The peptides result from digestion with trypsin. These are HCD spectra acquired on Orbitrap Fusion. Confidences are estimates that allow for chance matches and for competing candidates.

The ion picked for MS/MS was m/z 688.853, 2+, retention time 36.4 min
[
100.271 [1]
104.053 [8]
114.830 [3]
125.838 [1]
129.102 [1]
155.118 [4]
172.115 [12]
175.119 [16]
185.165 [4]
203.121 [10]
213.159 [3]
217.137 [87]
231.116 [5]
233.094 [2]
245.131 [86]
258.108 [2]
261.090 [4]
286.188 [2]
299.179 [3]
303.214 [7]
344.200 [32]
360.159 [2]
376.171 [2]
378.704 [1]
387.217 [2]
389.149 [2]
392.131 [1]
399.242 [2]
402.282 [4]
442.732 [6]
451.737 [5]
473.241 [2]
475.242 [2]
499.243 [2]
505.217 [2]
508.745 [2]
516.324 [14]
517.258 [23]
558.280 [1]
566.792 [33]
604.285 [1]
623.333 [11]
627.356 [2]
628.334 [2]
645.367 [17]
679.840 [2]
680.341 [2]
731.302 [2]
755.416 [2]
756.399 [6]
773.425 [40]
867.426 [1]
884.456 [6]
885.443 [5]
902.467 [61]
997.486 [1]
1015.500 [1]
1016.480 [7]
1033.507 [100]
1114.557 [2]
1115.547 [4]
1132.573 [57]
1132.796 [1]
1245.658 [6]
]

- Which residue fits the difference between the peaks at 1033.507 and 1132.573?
  The difference is 99.066, which corresponds to valine (V), residue mass 99.068.

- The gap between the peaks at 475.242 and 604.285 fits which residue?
  The gap is 129.043, which matches glutamate (E), residue mass 129.043.

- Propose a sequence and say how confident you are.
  {"MLVMEQENVKR": "almost certain, 99%"}

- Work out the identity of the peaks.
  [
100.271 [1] unknown
104.053 [8] imm M
114.830 [3] unknown
125.838 [1] unknown
129.102 [1] unknown
155.118 [4] unknown
172.115 [12] unknown
175.119 [16] y1
185.165 [4] LV-CO internal
203.121 [10] VM-CO internal
213.159 [3] LV internal
217.137 [87] a2
231.116 [5] VM internal
233.094 [2] ME-CO internal
245.131 [86] b2
258.108 [2] EQ internal
261.090 [4] ME internal
286.188 [2] y2-NH3
299.179 [3] unknown
303.214 [7] y2
344.200 [32] b3
360.159 [2] VME internal
376.171 [2] unknown
378.704 [1] y6-NH3 2+
387.217 [2] y6 2+
389.149 [2] MEQ internal
392.131 [1] unknown
399.242 [2] unknown
402.282 [4] y3
442.732 [6] y7-H2O 2+
451.737 [5] y7 2+
473.241 [2] LVME internal
475.242 [2] b4
499.243 [2] unknown
505.217 [2] unknown
508.745 [2] y8-NH3 2+
516.324 [14] y4
517.258 [23] y8 2+
558.280 [1] y9-NH3 2+
566.792 [33] y9 2+
604.285 [1] b5
623.333 [11] y10 2+
627.356 [2] y5-H2O
628.334 [2] y5-NH3
645.367 [17] y5
679.840 [2] unknown
680.341 [2] prec-NH3 2+
731.302 [2] unknown
755.416 [2] y6-H2O
756.399 [6] y6-NH3
773.425 [40] y6
867.426 [1] unknown
884.456 [6] y7-H2O
885.443 [5] y7-NH3
902.467 [61] y7
997.486 [1] unknown
1015.500 [1] y8-H2O
1016.480 [7] y8-NH3
1033.507 [100] y8
1114.557 [2] y9-H2O
1115.547 [4] y9-NH3
1132.573 [57] y9
1132.796 [1] unknown
1245.658 [6] y10
]

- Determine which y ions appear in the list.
  y1, y2, y3, y4, y5, y6, y7, y8, y9 and y10.

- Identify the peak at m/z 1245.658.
  mz=1245.658; ion=y10; description=the last 10 residues (LVMEQENVKR), charge 1+

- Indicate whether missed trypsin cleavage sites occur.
  1 skipped, after K10.

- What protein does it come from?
  Ribulose bisphosphate carboxylase/oxygenase activase, chloroplastic (RCA, P10896), residues 399 to 409 (shared; other genes: 1).